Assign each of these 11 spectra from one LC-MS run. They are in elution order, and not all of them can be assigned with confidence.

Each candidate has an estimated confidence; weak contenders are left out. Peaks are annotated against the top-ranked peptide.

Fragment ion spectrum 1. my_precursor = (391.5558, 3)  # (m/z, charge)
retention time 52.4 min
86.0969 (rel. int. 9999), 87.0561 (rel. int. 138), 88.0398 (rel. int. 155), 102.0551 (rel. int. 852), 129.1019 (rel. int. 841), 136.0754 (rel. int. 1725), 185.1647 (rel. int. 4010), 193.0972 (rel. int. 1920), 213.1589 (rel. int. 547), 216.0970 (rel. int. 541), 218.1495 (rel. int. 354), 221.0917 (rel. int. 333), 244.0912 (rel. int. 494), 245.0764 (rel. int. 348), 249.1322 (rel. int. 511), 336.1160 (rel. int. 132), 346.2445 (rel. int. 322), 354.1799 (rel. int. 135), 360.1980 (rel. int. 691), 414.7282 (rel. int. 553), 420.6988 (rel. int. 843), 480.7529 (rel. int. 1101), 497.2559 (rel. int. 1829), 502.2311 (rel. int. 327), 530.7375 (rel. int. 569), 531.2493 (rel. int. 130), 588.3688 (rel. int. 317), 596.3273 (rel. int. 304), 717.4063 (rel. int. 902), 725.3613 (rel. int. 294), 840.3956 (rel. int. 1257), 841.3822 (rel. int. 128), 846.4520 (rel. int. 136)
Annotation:
y2 +AK 218.1495
y3 +K 346.2445
y5 +EL 588.3688
y6 +E 717.4063
y7 +E 846.4520
y8^2+ +N 480.7529
b2 +LV 213.1589
y1-H2O 129.1019
y7-H2O^2+ 414.7282
a2 185.1647
internal-NE-CO 216.0970
internal-NE 244.0912
imm. L/I 86.0969
imm. N 87.0561
imm. E 102.0551
Best candidate: LVNEEELKAK
Conf.: 0.99
Modified residues: none | Bond coverage: 6 of 9 | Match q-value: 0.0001
Probably mixed in: LGYDEVHNAR/3 at m/z 391.86, with y3 360.1980, y4 497.2559, y5 596.3273, y6 725.3613, y7 840.3956

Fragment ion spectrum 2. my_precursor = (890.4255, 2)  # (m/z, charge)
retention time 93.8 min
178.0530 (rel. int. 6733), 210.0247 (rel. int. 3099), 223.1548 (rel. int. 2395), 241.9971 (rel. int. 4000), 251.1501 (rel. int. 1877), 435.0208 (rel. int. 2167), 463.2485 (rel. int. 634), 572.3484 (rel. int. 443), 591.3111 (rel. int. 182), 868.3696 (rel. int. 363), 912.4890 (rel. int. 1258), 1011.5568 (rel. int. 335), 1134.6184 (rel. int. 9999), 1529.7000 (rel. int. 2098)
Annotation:
y6 572.3484
y10 912.4890
y11 +V 1011.5568
y16 1529.7000
b2 +HI 251.1501
a2 223.1548
Best candidate: HIGADC(+57.02)DVPAGDIGVGAR
Conf.: 0.60

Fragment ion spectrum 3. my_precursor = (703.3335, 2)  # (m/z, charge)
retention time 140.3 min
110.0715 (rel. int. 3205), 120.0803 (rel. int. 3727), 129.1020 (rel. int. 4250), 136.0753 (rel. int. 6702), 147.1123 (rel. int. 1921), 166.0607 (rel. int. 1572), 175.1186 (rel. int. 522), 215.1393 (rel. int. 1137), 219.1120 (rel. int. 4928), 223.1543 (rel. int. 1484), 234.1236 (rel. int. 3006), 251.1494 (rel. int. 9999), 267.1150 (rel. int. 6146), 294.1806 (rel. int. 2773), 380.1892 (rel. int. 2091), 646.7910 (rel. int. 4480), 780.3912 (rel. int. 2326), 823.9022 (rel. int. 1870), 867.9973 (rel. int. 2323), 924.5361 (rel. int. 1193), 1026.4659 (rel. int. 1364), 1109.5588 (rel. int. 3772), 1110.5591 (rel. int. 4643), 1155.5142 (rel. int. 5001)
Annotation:
y1 +K 147.1123
y2 +F 294.1806
y9 1026.4659
y10 +E 1155.5142
y11^2+ +H 646.7910
b2 +LH 251.1494
b3 +E 380.1892
y1-H2O 129.1020
a2 223.1543
imm. H 110.0715
imm. F 120.0803
Best candidate: LHEGDQVMAMFK
Conf.: 0.90
Modified residues: none | Bond coverage: 5 of 11 | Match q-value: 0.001

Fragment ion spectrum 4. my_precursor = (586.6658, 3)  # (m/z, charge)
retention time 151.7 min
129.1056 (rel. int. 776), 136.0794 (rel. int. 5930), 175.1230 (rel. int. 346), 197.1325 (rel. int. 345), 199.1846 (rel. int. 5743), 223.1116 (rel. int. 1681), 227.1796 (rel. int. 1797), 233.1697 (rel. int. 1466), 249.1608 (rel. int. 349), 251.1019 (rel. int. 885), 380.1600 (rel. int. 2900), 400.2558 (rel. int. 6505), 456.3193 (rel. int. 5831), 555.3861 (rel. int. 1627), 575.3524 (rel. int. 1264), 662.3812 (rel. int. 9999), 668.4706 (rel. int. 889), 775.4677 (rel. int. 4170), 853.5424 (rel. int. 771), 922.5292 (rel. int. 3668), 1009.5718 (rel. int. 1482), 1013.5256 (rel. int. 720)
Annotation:
y4 456.3193
y5 +V 555.3861
y6 +I 668.4706
y8 +NA 853.5424
b2 +II 227.1796
Best candidate: IISAASC(+57.02)TTNAIVPVLK
Conf.: 0.90
Modified residues: carbamidomethylation on C7 | Bond coverage: 5 of 16 | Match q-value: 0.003
Probably mixed in: YSFISSTLVR/2 at m/z 586.82, with b2 251.1019, y5 575.3524, y6 662.3812, y7 775.4677, y8 922.5292, y9 1009.5718

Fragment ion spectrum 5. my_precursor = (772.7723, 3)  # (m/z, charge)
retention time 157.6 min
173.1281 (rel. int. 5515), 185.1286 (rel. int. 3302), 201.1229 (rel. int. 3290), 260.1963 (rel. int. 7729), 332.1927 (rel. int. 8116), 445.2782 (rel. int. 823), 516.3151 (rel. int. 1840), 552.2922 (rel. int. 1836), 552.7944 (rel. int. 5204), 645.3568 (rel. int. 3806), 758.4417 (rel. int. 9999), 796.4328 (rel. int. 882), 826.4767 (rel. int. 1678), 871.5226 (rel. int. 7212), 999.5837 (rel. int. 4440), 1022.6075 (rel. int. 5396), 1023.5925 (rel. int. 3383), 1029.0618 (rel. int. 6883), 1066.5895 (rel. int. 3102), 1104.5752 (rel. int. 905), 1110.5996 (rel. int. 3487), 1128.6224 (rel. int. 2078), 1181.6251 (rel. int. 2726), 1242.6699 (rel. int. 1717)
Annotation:
y2 +IK 260.1963
y7 796.4328
y11 1110.5996
y12 +A 1181.6251
y21^2+ 1066.5895
b2 +AL 185.1286
b8 826.4767
b10 +PV 1022.6075
b21^2+ 1029.0618
y17-H2O^2+ 871.5226
Best candidate: ALAEATRIPVIASGGIHNLGDIK
Conf.: 0.90
Modified residues: none | Bond coverage: 7 of 22 | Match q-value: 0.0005

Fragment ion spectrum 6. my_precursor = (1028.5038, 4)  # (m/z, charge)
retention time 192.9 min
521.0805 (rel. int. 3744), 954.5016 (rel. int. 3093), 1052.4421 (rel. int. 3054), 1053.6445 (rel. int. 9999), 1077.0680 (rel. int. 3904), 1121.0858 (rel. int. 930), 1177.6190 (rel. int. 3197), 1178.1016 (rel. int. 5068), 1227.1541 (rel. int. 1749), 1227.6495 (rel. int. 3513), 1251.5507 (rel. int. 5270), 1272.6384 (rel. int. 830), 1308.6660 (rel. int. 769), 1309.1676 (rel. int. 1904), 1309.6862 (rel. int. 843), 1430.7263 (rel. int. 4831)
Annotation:
y20^2+ 1077.0680
y22^2+ +NS 1177.6190
y23^2+ +V 1227.1541
y24^2+ +Y 1308.6660
y26^2+ +PF 1430.7263
b11 1052.4421
b13 +AQ 1251.5507
y23^2+ iso1 1227.6495
y24^2+ iso1 1309.1676
Best candidate: YPTAGSSTSAEAQPFYVNSPYGITLAHNGNLTNVEQLAK
Conf.: 0.60

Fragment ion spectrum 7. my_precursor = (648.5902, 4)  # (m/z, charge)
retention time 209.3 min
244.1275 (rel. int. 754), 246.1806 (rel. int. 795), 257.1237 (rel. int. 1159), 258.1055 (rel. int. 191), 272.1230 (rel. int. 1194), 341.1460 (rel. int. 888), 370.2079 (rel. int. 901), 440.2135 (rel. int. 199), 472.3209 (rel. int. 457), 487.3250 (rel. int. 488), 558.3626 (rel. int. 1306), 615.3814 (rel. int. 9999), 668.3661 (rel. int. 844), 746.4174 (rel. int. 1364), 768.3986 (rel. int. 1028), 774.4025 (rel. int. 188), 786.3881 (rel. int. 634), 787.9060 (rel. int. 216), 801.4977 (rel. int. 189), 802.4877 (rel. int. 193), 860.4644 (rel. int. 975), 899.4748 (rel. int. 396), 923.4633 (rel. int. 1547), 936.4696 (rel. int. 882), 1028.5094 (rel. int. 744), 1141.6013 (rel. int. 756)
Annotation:
y2 +VK 246.1806
y4 +QL 487.3250
y5 +A 558.3626
y6 +G 615.3814
y7 +M 746.4174
y8 +N 860.4644
b3 +DGV 272.1230
b8 786.3881
b9 +I 899.4748
b10 +E 1028.5094
b11 +L 1141.6013
b17^2+ 923.4633
b4-H2O 341.1460
b5-H2O 440.2135
b8-H2O 768.3986
a3 244.1275
internal-GAQ 257.1237
internal-GAQL 370.2079
Best candidate: DGVSVAKEIELKDAFENMGAQLVK
Conf.: 0.90
Modified residues: none | Bond coverage: 11 of 23 | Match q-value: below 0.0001

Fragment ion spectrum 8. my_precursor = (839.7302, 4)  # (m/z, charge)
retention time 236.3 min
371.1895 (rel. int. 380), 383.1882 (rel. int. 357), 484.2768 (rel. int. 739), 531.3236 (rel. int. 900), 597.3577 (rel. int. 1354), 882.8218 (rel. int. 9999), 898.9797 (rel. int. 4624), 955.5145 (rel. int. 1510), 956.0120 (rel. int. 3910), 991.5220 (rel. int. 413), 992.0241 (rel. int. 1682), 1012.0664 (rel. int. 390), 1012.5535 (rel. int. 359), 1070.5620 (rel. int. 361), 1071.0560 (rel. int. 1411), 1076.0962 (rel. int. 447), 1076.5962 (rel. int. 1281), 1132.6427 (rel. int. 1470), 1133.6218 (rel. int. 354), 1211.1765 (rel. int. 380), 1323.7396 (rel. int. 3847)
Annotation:
y4 531.3236
y18^2+ 898.9797
y19^2+ +L 955.5145
y20^2+ +L 1012.0664
y21^2+ +Q 1076.0962
y22^2+ +L 1132.6427
y26^2+ 1323.7396
y26^3+ 882.8218
b6 597.3577
internal-LEAG 371.1895
Best candidate: LLLEAGIPEGVLQLLPGRGETVGAGLVGDERVK
Conf.: 0.90
Modified residues: none | Bond coverage: 8 of 32 | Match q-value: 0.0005

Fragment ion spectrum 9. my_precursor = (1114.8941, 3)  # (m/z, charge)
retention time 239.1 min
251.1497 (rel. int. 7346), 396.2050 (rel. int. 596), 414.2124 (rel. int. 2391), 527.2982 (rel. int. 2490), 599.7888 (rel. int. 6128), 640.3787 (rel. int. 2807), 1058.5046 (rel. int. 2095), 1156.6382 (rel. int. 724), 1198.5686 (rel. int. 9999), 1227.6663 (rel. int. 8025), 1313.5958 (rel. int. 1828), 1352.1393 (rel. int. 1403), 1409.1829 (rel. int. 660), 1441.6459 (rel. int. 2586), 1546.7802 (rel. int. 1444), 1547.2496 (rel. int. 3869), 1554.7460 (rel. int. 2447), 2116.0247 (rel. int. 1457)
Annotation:
y9 1198.5686
y9^2+ 599.7888
y10 +D 1313.5958
y11 +Q 1441.6459
y12 +I 1554.7460
y17 2116.0247
y17^2+ 1058.5046
y24^2+ 1352.1393
y27^2+ +YLL 1546.7802
b2 +HL 251.1497
b3 +Y 414.2124
b4 +L 527.2982
b5 +L 640.3787
b11 1156.6382
b12 +A 1227.6663
b3-H2O 396.2050
Best candidate: HLYLLSTGTGLAPFMSVIQDPETYERFEK
Conf.: 0.90
Modified residues: none | Bond coverage: 10 of 28 | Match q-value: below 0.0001

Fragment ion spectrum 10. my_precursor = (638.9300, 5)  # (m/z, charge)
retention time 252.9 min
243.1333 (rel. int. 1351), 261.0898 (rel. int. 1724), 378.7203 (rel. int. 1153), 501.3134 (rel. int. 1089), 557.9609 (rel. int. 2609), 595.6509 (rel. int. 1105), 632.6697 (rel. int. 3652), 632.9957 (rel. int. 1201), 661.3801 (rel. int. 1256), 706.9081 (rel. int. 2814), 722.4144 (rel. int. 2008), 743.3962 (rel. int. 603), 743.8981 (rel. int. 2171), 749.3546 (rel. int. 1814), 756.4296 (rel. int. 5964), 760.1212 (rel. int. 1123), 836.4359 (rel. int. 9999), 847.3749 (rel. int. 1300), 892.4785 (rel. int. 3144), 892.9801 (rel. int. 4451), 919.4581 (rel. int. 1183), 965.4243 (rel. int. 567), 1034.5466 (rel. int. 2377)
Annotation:
y4 501.3134
y13^2+ 743.3962
y15^2+ +GE 836.4359
y15^3+ 557.9609
y16^2+ +I 892.9801
y16^3+ 595.6509
b8 965.4243
Best candidate: SLEQNYTEILSQIGEDVSREGLLDTPKR
Conf.: 0.30
Other contenders: SLEQNYTEILSQLGEDVSREGLLDTPKR (0.30)

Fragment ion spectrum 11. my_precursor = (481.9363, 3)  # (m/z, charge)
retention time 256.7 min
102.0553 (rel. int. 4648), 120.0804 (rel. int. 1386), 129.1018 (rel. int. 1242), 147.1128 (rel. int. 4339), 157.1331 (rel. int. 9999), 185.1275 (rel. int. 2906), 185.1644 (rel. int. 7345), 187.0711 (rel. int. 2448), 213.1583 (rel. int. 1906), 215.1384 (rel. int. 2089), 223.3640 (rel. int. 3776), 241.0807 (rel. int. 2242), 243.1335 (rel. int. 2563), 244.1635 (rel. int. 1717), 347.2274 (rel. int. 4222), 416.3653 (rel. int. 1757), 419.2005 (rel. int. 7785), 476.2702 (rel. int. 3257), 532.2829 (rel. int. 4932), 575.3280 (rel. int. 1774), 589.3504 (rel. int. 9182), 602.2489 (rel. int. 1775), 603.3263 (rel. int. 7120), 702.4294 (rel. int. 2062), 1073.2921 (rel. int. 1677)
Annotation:
y1 +K 147.1128
y3 +SL 347.2274
y4 +E 476.2702
y5 +L 589.3504
y6 +L 702.4294
b2 +AI 185.1275
y1-H2O 129.1018
a2 157.1331
imm. E 102.0553
Best candidate: AIGELEELLESLK
Conf.: 0.99
Modified residues: none | Bond coverage: 6 of 12 | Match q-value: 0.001

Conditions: Organism of origin: Pseudomonas putida KT2440. The sample: strain: PaW85 (KT2440 isogenic); material: whole cells; genotype: wild type; medium: M9 glucose + casamino acids; time: mid-log phase. Protease for the digest: trypsin. Instrument of acquisition: LTQ Orbitrap XL.